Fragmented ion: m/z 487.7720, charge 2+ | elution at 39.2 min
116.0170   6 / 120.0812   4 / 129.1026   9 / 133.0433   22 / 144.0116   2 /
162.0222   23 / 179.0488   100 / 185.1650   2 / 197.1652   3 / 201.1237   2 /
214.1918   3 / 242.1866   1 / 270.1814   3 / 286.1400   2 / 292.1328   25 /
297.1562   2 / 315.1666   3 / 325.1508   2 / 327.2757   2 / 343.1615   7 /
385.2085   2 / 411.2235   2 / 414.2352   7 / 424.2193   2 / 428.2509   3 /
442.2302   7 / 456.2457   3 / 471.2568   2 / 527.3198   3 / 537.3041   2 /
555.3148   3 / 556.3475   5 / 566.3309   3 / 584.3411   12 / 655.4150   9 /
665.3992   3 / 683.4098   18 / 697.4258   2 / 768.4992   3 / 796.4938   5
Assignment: KLGDGLVLC[+57.0215]
ID confidence: near certain, 99%
Molecular formula: C42H75N11O13S | Monoisotopic mass: 973.5267 Da | Matched intensity: 73% | Cleavages seen: 6 of 8 | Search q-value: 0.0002 | Measured neutral mass: 973.529 Da
Ions assigned: y1+ +C[+57.0215] 179.0488, y2+ +L 292.1328, b2+ +KL 242.1866, b4+ +GD 414.2352, b5+ +G 471.2568, b6+ +L 584.3411, b7+ +V 683.4098, b8+ +L 796.4938, b6-H2O+ 566.3309, b7-H2O+ 665.3992, a2+ 214.1918, a6+ 556.3475, a7+ 655.4150, a8+ 768.4992, GLV internal 270.1814, LGD internal 286.1400, LGDG internal 343.1615, DGLV internal 385.2085, imm(C(cam)) 133.0433

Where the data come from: The specimen is from Macrostomum lignano. The sample: strain: DV1; material: tail tissue; extract: deglycosylated. Protein digestion was performed with Lys-N. The mass spectrometer used was Q Exactive, with HCD as the fragmentation method.